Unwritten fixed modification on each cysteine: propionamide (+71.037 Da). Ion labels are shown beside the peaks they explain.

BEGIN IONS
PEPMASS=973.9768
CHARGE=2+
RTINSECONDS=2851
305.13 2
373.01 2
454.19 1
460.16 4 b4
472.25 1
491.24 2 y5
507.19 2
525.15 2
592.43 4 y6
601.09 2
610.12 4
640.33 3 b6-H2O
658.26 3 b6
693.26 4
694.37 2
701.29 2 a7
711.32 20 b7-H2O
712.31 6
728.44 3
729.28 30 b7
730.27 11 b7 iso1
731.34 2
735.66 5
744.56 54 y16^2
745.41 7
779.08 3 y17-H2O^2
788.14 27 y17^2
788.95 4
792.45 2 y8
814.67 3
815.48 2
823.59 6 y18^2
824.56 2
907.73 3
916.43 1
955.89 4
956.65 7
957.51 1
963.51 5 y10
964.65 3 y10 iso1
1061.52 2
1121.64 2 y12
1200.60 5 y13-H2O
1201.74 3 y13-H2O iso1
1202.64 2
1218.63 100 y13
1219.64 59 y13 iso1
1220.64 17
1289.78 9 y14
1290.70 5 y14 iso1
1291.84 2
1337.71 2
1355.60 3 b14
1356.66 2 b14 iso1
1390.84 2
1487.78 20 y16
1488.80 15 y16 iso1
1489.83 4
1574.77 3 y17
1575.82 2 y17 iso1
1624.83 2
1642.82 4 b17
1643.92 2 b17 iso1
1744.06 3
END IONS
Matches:
#1 N(+0.98)WASPTAPGTGNSITSVTGK (prob. 99%)
Modifications: deamidation on N1
Calculated monoisotopic mass: 1945.9381 Da
Precursor error: +0.5 ppm
Bond coverage: 11 of 19
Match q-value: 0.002
Residues whose order the peaks leave open: N1-W2, P5-T6, G9-T10, G11-N12, S13-I14, S16-V17, T18-K20

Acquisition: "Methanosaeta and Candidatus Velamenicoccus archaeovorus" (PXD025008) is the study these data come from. Conditions of this sample: run type: fraction series; organism: Methanosaeta and Candidatus Velamenicoccus archaeovorus (enrichment culture); material: cells; medium: methanogenic medium with limonene as carbon source; extract: 10 000 S pellet (10kS cells); fraction: gel slice 04. The enzyme used for digestion was trypsin. Tandem mass spectra were obtained on LTQ Orbitrap Velos by means of CID fragmentation. The fragment scans are low resolution (about ±0.5 m/z).